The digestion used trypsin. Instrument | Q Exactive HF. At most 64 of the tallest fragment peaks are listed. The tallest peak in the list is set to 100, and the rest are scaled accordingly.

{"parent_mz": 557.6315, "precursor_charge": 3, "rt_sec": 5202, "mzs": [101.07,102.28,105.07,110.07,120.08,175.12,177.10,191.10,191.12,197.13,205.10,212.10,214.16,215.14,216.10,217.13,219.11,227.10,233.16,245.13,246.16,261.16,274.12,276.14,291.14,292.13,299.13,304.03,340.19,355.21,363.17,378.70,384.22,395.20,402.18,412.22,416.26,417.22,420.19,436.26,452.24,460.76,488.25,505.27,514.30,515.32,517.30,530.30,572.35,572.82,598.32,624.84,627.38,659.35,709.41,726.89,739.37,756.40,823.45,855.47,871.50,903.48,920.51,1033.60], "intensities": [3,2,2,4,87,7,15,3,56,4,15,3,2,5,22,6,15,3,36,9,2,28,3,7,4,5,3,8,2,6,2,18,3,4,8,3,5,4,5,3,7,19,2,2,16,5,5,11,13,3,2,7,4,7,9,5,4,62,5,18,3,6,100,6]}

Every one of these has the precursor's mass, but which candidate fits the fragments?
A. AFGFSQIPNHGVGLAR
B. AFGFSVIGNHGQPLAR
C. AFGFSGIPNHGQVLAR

A, which is AFGFSQIPNHGVGLAR.

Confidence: confident
Assignments:
920.51: y_9
120.08: immonium F
191.12: a_2
216.10: internal-SQ
460.76: y_9^2+
219.11: b_2
205.10: internal-FG
177.10: internal-FG-CO
572.35: y_6
709.41: y_7
276.14: b_3
452.24: y_9-NH3^2+
624.84: y_12^2+
175.12: y_1
1033.60: y_10
903.48: y_9-NH3
355.21: y_7^2+
517.30: y_10^2+
823.45: y_8
292.13: internal-GFS
726.89: y_14^2+
416.26: y_4
420.19: internal-GFSQ
110.07: immonium H
212.10: internal-PN
274.12: internal-GFS-H2O
101.07: immonium Q
572.82: y_11-NH3^2+
363.17: internal-FSQ
246.16: y_2
Probable co-eluting peptide: FIVPELQNR, 2+, precursor 558.32. Ions: b_2 261.16, y_3 417.22, y_4 530.30, y_5 659.35, y_6 756.40, y_7 855.47